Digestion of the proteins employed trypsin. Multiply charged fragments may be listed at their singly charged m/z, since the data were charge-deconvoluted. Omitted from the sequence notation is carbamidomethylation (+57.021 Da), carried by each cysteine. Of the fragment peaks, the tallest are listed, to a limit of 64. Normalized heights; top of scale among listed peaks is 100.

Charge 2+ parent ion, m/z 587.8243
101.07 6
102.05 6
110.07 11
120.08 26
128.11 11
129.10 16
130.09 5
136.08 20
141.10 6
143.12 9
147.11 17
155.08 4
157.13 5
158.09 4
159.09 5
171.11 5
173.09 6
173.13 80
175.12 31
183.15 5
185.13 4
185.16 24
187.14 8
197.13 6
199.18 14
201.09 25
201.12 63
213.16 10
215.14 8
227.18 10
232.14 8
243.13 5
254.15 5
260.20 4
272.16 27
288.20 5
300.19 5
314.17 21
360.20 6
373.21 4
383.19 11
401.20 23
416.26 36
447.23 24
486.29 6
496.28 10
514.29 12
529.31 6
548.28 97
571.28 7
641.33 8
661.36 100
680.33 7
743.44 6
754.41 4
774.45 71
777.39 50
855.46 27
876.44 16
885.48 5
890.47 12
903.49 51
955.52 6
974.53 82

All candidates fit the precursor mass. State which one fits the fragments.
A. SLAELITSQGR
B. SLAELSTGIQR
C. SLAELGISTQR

(A)

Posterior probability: 0.99
Marked peaks: 101.07 = Imm-Q | 102.05 = Imm-E | 157.13 = internal-LA-CO | 158.09 = y1-NH3 | 173.09 = internal-AE-CO | 173.13 = a2 | 175.12 = y1 | 185.13 = internal-LA | 187.14 = internal-IT-CO | 197.13 = internal-IT-H2O | 199.18 = internal-LI-CO | 201.09 = internal-AE | 201.12 = b2 | 215.14 = internal-IT | 227.18 = internal-LI | 232.14 = y2 | 243.13 = internal-EL | 254.15 = b3-H2O | 272.16 = b3 | 314.17 = internal-LAE | 360.20 = y3 | 373.21 = a4 | 383.19 = b4-H2O | 401.20 = b4 | 447.23 = y4 | 486.29 = a5 | 496.28 = b5-H2O | 514.29 = b5 | 548.28 = y5 | 661.36 = y6 | 774.45 = y7 | 885.48 = y8-H2O | 903.49 = y8 | 974.53 = y9